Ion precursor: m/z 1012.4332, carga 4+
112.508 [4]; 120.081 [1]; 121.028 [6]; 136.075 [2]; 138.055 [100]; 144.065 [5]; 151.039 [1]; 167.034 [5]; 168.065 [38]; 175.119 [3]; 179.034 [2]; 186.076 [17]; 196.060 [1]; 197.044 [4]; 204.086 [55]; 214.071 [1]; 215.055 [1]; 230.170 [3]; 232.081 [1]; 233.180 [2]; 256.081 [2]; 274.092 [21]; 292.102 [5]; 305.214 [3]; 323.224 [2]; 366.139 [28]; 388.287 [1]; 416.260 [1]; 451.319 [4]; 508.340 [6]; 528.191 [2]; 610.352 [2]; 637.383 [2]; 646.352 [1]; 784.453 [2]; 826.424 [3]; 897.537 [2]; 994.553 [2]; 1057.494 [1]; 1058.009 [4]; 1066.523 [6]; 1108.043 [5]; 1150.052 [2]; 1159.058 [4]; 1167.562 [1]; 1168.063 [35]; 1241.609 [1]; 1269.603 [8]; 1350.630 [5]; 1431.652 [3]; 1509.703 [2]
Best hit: [TMTpro]-GTFTDC[Carbamidomethyl]ALAN[Glycan:HexNAc4Hex5NeuAc1]MTEQIR isolated at M+1
ID confidence: very likely, 90%
Theoretical neutral mass: 4044.7133 Da
Intensity explained: 83%
Backbone bonds with an ion: 7 of 15
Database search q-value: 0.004
Organism: Homo sapiens
Peak assignments: 175.119 [y1] | 416.260 [y3] | 646.352 [y5] | 610.352 [b3] | 826.424 [b5] | 1057.494 [b7] | 1241.609 [b9] | 138.055 [HexNAc fragment oxonium] | 144.065 [HexNAc fragment oxonium] | 168.065 [HexNAc-2H2O oxonium] | 186.076 [HexNAc-H2O oxonium] | 204.086 [HexNAc oxonium] | 274.092 [NeuAc-H2O oxonium] | 292.102 [NeuAc oxonium] | 366.139 [HexHexNAc oxonium] | 528.191 [Hex2HexNAc oxonium] | 1066.523 [Y0 2+] | 1168.063 [Y1 2+] | 1269.603 [Y2 2+] | 1350.630 [Y3 2+] | 1431.652 [Y4 2+] | 120.081 [immonium F] | 305.214 [whole tag]

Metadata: Taxon: Homo sapiens. Peptides were produced with trypsin as the protease. Fragmentation by HCD; spectra measured on Orbitrap Exploris 480.